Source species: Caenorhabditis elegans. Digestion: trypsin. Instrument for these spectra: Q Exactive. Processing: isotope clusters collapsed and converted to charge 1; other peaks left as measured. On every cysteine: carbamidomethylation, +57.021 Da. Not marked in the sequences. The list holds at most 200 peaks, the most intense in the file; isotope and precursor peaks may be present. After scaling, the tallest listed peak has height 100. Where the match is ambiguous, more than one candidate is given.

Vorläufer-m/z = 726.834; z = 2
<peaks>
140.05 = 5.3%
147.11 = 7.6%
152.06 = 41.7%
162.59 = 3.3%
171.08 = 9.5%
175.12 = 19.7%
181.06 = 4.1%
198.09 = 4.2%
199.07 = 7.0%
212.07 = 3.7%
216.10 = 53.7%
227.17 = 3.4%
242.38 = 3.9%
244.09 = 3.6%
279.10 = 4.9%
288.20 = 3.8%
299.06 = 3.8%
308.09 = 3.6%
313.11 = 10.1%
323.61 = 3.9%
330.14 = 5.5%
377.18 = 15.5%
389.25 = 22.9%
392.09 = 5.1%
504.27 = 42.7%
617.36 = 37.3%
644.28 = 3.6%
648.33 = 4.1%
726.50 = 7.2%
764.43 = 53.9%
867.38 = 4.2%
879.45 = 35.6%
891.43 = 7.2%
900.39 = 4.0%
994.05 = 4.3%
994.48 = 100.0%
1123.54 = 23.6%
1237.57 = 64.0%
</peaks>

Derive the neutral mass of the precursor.
That works out to 1451.653 Da: (m/z − 1.00728) × 2.

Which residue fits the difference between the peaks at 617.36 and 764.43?
A difference of 147.07 is observed; it matches phenylalanine (F), residue mass 147.07.

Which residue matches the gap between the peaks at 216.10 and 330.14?
The gap comes to 114.04. The residue that fits is asparagine (N), residue mass 114.04.

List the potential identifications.
TNNEDDFLDTLR (confident)

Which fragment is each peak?
y1: 175.12
b2-18: 198.09
b2-17: 199.07
b2: 216.10
int. NE: 244.09
y2: 288.20
b3-17: 313.11
b3: 330.14
y3: 389.25
y4: 504.27
y5: 617.36
y6: 764.43
y7: 879.45
y8: 994.48
y9: 1123.54
y10: 1237.57

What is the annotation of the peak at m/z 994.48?
m/z 994.48: y8, the last 8 residues (DDFLDTLR), charge 1+.

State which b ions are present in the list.
b2 and b3.

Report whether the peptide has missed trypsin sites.
Zero missed sites.

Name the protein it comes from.
Probable coatomer subunit delta (copd-1, Q09236), residues 232 to 243.